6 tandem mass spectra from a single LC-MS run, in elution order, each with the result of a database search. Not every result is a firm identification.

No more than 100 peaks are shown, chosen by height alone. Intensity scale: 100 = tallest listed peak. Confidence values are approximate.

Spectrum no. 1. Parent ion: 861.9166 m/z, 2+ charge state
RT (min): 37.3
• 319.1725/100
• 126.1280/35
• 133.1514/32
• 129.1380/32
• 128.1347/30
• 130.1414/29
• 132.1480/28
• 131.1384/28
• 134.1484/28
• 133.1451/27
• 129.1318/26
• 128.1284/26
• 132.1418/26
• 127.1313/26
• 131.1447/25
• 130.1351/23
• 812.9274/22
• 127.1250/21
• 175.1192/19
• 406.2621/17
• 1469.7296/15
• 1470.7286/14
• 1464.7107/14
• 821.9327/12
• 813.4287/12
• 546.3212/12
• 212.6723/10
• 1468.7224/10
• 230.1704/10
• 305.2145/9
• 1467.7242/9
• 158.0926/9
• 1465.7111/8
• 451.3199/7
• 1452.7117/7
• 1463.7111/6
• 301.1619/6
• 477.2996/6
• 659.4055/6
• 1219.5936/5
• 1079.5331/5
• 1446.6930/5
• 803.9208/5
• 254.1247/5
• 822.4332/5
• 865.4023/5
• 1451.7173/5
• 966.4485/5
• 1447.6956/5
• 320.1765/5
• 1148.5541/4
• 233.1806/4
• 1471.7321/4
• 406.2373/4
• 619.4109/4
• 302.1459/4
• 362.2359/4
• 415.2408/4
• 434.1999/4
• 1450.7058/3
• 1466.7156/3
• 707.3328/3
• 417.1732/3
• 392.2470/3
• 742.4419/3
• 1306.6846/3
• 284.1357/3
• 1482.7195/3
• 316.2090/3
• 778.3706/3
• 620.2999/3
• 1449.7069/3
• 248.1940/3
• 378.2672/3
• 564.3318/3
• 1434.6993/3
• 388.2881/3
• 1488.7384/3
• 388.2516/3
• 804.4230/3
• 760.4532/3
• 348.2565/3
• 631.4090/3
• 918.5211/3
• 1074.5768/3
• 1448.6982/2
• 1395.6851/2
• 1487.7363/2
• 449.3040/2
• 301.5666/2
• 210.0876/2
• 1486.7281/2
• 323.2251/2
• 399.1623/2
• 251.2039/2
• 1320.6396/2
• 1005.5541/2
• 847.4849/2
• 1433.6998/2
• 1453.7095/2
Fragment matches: 175.1192 (y1), 319.1725 (y3), 434.1999 (y4), 620.2999 (y6), 707.3328 (y7), 778.3706 (y8), 865.4023 (y9), 966.4485 (y10), 1079.5331 (y11), 406.2621 (b1), 477.2996 (b2), 158.0926 (y1-NH3), 301.1619 (y3-H2O), 302.1459 (y3-NH3), 417.1732 (y4-NH3), 1148.5541 (y12-H3PO4), 1219.5936 (y13-H3PO4), 546.3212 (b3-H3PO4), 659.4055 (b4-H3PO4), 760.4532 (b5-H3PO4), 847.4849 (b6-H3PO4), 918.5211 (b7-H3PO4), 1005.5541 (b8-H3PO4), 1306.6846 (b11-H3PO4), 378.2672 (a1), 449.3040 (a2), 812.9274 (precursor-H3PO4++), 305.2145 (intact tag), 126.1280 (reporter ion), 127.1250 (reporter ion), 127.1313 (reporter ion), 128.1284 (reporter ion), 128.1347 (reporter ion), 129.1318 (reporter ion), 129.1380 (reporter ion), 130.1351 (reporter ion), 130.1414 (reporter ion), 131.1384 (reporter ion), 131.1447 (reporter ion), 132.1418 (reporter ion), 132.1480 (reporter ion), 133.1451 (reporter ion), 133.1514 (reporter ion), 134.1484 (reporter ion), 320.1765 (y3 iso1), 813.4287 (precursor-H3PO4++ iso1)
Peptide call: (tmtpro)-TAS(ph)LTSASSVDGSR (prob. 0.99)

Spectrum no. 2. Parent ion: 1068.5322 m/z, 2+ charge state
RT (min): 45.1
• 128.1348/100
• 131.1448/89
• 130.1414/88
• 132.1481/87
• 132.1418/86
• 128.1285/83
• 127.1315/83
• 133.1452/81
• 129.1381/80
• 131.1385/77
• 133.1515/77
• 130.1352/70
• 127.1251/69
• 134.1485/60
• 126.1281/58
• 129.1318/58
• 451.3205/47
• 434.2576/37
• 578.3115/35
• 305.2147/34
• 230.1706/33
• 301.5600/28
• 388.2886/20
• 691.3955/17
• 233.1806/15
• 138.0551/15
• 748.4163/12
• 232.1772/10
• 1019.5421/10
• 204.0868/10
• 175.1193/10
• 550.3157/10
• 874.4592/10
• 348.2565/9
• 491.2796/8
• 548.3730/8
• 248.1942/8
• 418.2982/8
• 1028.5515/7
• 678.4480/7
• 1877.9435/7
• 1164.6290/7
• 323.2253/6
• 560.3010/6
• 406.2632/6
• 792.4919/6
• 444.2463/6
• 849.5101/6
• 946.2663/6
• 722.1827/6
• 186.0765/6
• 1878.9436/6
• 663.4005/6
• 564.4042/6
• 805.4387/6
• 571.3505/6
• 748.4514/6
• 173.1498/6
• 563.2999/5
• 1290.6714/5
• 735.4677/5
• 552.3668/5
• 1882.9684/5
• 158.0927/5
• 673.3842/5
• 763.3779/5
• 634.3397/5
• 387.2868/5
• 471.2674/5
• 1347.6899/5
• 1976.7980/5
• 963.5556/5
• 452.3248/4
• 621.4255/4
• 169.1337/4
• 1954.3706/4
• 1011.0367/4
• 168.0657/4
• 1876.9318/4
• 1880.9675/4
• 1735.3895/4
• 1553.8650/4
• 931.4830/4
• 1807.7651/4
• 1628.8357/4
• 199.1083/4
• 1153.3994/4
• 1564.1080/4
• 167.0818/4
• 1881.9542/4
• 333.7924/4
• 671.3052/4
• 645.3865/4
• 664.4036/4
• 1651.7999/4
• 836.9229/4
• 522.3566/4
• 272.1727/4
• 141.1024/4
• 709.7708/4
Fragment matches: 451.3205 (y1), 564.4042 (y2), 621.4255 (y3), 678.4480 (y4), 735.4677 (y5), 792.4919 (y6), 849.5101 (y7), 963.5556 (y9), 1164.6290 (y12), 434.2576 (b1), 491.2796 (b2), 578.3115 (b3), 691.3955 (b4), 748.4163 (b5), 805.4387 (b6), 1290.6714 (y14-H3PO4), 1347.6899 (y15-H3PO4), 560.3010 (b3-H2O), 673.3842 (b4-H2O), 874.4592 (b7-H3PO4), 931.4830 (b8-H3PO4), 406.2632 (a1), 550.3157 (a3), 663.4005 (a4), 1019.5421 (precursor-H3PO4++), 305.2147 (intact tag), 126.1281 (reporter ion), 127.1251 (reporter ion), 127.1315 (reporter ion), 128.1285 (reporter ion), 128.1348 (reporter ion), 129.1318 (reporter ion), 129.1381 (reporter ion), 130.1352 (reporter ion), 130.1414 (reporter ion), 131.1385 (reporter ion), 131.1448 (reporter ion), 132.1418 (reporter ion), 132.1481 (reporter ion), 133.1452 (reporter ion), 133.1515 (reporter ion), 134.1485 (reporter ion), 452.3248 (y1 iso1), 664.4036 (a4 iso1)
Peptide call: (tmtpro)-EGSIGGS(ph)GGSGGGGGGGLK(tmtpro) (prob. 0.95)

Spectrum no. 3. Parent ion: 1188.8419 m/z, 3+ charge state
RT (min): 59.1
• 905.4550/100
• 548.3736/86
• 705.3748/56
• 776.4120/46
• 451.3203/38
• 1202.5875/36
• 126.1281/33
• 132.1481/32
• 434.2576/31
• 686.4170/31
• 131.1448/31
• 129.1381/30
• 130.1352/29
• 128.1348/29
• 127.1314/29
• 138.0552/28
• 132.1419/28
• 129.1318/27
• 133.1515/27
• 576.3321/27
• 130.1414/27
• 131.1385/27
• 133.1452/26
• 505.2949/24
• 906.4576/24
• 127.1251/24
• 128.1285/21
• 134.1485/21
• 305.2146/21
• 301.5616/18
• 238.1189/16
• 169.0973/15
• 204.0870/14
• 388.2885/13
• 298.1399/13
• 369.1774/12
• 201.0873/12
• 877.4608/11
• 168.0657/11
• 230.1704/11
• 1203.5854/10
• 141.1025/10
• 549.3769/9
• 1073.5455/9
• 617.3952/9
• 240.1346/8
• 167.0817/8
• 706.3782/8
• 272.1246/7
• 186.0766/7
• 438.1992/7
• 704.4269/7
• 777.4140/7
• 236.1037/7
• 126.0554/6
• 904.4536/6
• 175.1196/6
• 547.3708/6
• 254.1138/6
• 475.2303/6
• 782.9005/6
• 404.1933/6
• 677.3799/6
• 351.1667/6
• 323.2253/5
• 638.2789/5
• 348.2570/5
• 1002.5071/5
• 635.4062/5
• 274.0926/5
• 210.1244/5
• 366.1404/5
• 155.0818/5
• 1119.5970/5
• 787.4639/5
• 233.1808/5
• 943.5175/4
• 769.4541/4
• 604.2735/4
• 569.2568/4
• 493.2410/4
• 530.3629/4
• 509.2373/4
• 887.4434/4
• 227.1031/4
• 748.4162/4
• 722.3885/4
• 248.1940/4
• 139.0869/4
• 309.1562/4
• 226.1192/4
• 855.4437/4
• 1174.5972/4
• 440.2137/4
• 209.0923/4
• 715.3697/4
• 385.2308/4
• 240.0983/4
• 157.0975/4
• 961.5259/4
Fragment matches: 451.3203 (y1), 548.3736 (y2), 715.3697 (y3), 434.2576 (b1), 505.2949 (b2), 576.3321 (b3), 705.3748 (b4), 776.4120 (b5), 905.4550 (b6), 1002.5071 (b7), 1073.5455 (b8), 1202.5875 (b9), 530.3629 (y2-H2O), 617.3952 (y3-H3PO4), 704.4269 (y4-H3PO4), 887.4434 (b6-H2O), 677.3799 (a4), 748.4162 (a5), 877.4608 (a6), 1174.5972 (a9), 141.1025 (internal PA-CO), 169.0973 (internal PA), 201.0873 (internal AE), 209.0923 (internal EP-H2O), 227.1031 (internal EP), 240.1346 (internal PAA), 254.1138 (internal AAE-H2O), 272.1246 (internal AAE), 298.1399 (internal AEP), 369.1774 (internal AEPA), 440.2137 (internal PAAEA), 569.2568 (internal PAAEAE), 305.2146 (intact tag), 126.1281 (reporter ion), 127.1251 (reporter ion), 127.1314 (reporter ion), 128.1285 (reporter ion), 128.1348 (reporter ion), 129.1318 (reporter ion), 129.1381 (reporter ion), 130.1352 (reporter ion), 130.1414 (reporter ion), 131.1385 (reporter ion), 131.1448 (reporter ion), 132.1419 (reporter ion), 132.1481 (reporter ion), 133.1452 (reporter ion), 133.1515 (reporter ion), 134.1485 (reporter ion), 549.3769 (y2 iso1), 706.3782 (b4 iso1), 777.4140 (b5 iso1), 906.4576 (b6 iso1), 1203.5854 (b9 iso1)
Peptide call: (tmtpro)-EAAEAEPAEPSS(ph)PAAEAEGASASS(ph)TSS(ph)PK(tmtpro) (prob. 0.10); or (tmtpro)-EAAEAEPAEPSS(ph)PAAEAEGASAS(ph)STSS(ph)PK(tmtpro) (prob. 0.10); or (tmtpro)-EAAEAEPAEPSS(ph)PAAEAEGASASST(ph)SS(ph)PK(tmtpro) (prob. 0.05); or (tmtpro)-EAAEAEPAEPSS(ph)PAAEAEGAS(ph)ASSTSS(ph)PK(tmtpro) (prob. 0.05); or something else (prob. 0.70)
Same sequence; the site is what is uncertain.

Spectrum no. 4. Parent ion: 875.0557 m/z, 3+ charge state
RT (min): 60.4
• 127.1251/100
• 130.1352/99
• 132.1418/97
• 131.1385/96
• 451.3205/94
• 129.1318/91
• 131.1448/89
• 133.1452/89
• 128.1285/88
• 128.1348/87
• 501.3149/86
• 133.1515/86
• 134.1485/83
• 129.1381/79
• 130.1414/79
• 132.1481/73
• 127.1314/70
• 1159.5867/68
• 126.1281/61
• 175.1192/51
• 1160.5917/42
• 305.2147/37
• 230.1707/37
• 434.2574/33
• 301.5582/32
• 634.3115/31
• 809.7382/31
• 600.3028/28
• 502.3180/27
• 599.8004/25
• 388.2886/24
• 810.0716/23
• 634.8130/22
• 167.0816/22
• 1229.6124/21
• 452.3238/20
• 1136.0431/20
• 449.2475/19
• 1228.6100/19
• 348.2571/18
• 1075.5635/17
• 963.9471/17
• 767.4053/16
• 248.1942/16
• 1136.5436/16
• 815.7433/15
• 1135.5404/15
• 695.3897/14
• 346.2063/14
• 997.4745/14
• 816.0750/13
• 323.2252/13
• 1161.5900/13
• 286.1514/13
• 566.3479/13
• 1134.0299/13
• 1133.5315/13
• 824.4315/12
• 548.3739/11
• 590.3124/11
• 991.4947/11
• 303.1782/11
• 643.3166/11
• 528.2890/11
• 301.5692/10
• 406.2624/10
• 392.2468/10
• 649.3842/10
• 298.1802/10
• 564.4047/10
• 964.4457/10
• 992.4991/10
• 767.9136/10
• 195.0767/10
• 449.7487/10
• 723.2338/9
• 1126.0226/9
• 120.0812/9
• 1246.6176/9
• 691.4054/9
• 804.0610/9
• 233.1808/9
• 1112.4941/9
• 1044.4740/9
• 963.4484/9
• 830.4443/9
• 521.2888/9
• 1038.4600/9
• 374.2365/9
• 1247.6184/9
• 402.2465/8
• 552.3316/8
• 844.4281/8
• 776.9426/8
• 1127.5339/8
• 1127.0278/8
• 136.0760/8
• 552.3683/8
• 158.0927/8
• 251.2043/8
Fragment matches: 175.1192 (y1), 303.1782 (y2), 402.2465 (y3), 501.3149 (y4), 844.4281 (y7), 991.4947 (y8), 1159.5867 (y10), 434.2574 (b1), 691.4054 (b3), 346.2063 (b3++), 158.0927 (y1-NH3), 286.1514 (y2-NH3), 1228.6100 (y11-H3PO4), 449.2475 (b5-H3PO4++), 599.8004 (b7-H3PO4++), 406.2624 (a1), 120.0812 (Imm-F), 305.2147 (intact tag), 126.1281 (reporter ion), 127.1251 (reporter ion), 127.1314 (reporter ion), 128.1285 (reporter ion), 128.1348 (reporter ion), 129.1318 (reporter ion), 129.1381 (reporter ion), 130.1352 (reporter ion), 130.1414 (reporter ion), 131.1385 (reporter ion), 131.1448 (reporter ion), 132.1418 (reporter ion), 132.1481 (reporter ion), 133.1452 (reporter ion), 133.1515 (reporter ion), 134.1485 (reporter ion), 449.7487 (b5-H3PO4++ iso1), 502.3180 (y4 iso1), 600.3028 (b7-H3PO4++ iso1), 992.4991 (y8 iso1), 1160.5917 (y10 iso1), 1161.5900 (y10 iso2), 1229.6124 (y11-H3PO4 iso1)
Peptide call: (tmtpro)-ETRHS(ph)WDS(ph)PAFNNDVVQR picked at isotope +1 (prob. 0.98)

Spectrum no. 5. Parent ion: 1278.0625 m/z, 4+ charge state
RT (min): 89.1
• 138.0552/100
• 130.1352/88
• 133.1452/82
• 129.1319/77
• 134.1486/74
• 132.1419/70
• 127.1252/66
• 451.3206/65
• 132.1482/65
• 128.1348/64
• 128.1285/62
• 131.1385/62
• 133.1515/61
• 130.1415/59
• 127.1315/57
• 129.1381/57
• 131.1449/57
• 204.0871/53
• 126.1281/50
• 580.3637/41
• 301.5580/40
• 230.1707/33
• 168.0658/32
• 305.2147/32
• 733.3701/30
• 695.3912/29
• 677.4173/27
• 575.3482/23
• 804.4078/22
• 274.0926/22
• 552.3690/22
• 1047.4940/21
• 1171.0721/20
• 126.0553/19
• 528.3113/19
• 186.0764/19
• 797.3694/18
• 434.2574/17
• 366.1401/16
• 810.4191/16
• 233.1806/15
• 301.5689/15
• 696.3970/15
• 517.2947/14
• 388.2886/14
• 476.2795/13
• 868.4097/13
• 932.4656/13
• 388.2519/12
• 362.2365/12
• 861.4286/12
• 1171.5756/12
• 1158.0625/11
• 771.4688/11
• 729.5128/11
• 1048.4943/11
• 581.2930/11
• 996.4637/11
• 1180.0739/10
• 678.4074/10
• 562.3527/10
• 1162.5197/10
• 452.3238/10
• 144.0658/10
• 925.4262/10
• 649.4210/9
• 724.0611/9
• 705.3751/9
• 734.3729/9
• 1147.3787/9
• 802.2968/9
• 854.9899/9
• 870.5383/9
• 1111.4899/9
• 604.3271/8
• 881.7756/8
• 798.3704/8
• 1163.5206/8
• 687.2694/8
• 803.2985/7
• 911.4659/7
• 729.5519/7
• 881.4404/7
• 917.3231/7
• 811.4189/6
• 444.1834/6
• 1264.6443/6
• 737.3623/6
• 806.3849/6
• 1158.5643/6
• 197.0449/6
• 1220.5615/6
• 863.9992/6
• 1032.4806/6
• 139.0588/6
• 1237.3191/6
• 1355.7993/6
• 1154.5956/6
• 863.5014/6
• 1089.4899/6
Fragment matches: 451.3206 (y1), 580.3637 (y2), 695.3912 (y3), 810.4191 (y4), 1355.7993 (y6), 678.4074 (y6++), 863.5014 (y9++), 881.4404 (y17+++), 581.2930 (b2), 797.3694 (b4), 868.4097 (b5), 925.4262 (b6), 996.4637 (b7), 1111.4899 (b8), 562.3527 (y2-H2O), 854.9899 (y9-NH3++), 517.2947 (b2-CH4SO), 604.3271 (b3-CH4SO), 733.3701 (b4-CH4SO), 804.4078 (b5-CH4SO), 861.4286 (b6-CH4SO), 932.4656 (b7-CH4SO), 1047.4940 (b8-CH4SO), 1162.5197 (b9-CH4SO), 444.1834 (internal DRGD), 305.2147 (intact tag), 126.1281 (reporter ion), 127.1252 (reporter ion), 127.1315 (reporter ion), 128.1285 (reporter ion), 128.1348 (reporter ion), 129.1319 (reporter ion), 129.1381 (reporter ion), 130.1352 (reporter ion), 130.1415 (reporter ion), 131.1385 (reporter ion), 131.1449 (reporter ion), 132.1419 (reporter ion), 132.1482 (reporter ion), 133.1452 (reporter ion), 133.1515 (reporter ion), 134.1486 (reporter ion), 452.3238 (y1 iso1), 696.3970 (y3 iso1), 734.3729 (b4-CH4SO iso1), 798.3704 (b4 iso1), 811.4189 (y4 iso1), 863.9992 (y9++ iso1), 881.7756 (y17+++ iso1), 1048.4943 (b8-CH4SO iso1), 1163.5206 (b9-CH4SO iso1)
Peptide call: (tmtpro)-M(ox)ESEAGADDS(ph)AEEGDLLDDDDNEDRGDDQLELK(tmtpro)DDEK(tmtpro) picked at isotope +2 (prob. 0.75); or (tmtpro)-M(ox)ESEAGADDS(ph)AEEGDLLDDDDN(deam)EDRGDDQLELK(tmtpro)DDEK(tmtpro) picked at isotope +1 (prob. 0.20)
Either deamidation, or the instrument picked a heavier isotope.

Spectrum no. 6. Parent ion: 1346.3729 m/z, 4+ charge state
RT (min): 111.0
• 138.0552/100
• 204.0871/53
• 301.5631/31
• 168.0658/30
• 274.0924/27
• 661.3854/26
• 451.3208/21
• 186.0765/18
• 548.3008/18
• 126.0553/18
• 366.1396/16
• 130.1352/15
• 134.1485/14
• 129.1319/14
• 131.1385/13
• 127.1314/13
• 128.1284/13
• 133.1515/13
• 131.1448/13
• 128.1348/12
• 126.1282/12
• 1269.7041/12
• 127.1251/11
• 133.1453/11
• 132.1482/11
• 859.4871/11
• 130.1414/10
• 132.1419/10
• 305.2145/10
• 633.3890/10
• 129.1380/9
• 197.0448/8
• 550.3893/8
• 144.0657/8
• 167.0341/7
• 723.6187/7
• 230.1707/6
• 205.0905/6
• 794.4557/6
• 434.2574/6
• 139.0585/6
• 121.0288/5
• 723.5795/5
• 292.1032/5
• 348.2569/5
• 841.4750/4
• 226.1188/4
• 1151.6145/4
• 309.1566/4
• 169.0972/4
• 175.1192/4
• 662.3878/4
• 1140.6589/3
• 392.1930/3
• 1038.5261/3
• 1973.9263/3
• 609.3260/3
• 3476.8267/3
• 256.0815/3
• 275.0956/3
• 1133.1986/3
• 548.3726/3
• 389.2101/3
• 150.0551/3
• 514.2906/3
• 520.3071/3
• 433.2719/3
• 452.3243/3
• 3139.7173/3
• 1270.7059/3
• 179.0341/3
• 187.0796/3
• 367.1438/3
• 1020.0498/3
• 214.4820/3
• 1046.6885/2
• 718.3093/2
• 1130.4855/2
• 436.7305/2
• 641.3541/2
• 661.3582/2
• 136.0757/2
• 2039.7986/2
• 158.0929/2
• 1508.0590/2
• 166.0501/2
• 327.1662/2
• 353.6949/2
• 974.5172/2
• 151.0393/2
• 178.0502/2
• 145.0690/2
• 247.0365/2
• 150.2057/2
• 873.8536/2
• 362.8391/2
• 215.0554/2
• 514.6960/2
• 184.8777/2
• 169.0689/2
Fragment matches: nothing assigned
Peptide call: unidentified

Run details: Sample species: Mus musculus. Brain proteome and phosphoproteome of APP knock-in (NL-G-F) mice were profiled with TMT labelling and compared with wild type controls to understand molecular changes in amyloid pathology. Recorded for this sample: material: brain. Cleavage enzyme: trypsin. Instrument: Q Exactive HF; fragmentation: HCD.